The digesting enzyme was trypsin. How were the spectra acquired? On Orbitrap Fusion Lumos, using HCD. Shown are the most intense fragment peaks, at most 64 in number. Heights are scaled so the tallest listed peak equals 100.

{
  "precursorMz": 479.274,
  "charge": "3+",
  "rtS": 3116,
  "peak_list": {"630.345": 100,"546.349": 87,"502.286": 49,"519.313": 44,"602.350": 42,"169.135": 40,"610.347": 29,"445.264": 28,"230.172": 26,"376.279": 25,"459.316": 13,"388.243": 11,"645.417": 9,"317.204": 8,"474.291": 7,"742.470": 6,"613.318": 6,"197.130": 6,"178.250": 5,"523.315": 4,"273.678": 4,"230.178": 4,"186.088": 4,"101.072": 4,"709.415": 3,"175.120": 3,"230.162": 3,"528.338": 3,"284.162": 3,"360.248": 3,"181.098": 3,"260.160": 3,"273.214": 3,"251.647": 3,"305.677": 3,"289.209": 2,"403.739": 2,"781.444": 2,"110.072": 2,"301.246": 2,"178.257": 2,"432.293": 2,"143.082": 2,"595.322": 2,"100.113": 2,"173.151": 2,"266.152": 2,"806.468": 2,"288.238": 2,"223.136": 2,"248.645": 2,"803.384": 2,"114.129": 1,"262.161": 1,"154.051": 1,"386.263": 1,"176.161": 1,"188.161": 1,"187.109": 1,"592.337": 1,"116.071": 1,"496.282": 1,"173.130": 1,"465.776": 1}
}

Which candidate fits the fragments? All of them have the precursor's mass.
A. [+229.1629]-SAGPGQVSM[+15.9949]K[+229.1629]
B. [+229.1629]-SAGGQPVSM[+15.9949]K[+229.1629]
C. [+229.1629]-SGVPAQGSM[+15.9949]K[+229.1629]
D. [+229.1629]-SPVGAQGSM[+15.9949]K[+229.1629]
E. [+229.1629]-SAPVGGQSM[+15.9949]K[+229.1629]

(B)
The number of matched b and y ions is 10 for A, 14 for B, 6 for C, 6 for D and 7 for E.

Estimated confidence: 0.99
Assigned peaks:
m/z 376.279: y1
m/z 523.315: y2
m/z 262.161: y2 2+
m/z 610.347: y3
m/z 305.677: y3 2+
m/z 709.415: y4
m/z 806.468: y5
m/z 403.739: y5 2+
m/z 496.282: y7 2+
m/z 317.204: b1
m/z 388.243: b2
m/z 445.264: b3
m/z 502.286: b4
m/z 630.345: b5
m/z 459.316: y2-CH4SO
m/z 230.162: y2-CH4SO 2+
m/z 546.349: y3-CH4SO
m/z 592.337: y3-H2O
m/z 273.678: y3-CH4SO 2+
m/z 645.417: y4-CH4SO
m/z 742.470: y5-CH4SO
m/z 613.318: b5-NH3
m/z 289.209: a1
m/z 360.248: a2
m/z 474.291: a4
m/z 602.350: a5
m/z 169.135: PV-CO internal
m/z 186.088: GQ internal
m/z 187.109: VS internal
m/z 197.130: PV internal
m/z 266.152: PVS-H2O internal
m/z 284.162: PVS internal
m/z 101.072: Imm-Q
m/z 230.172: intact tag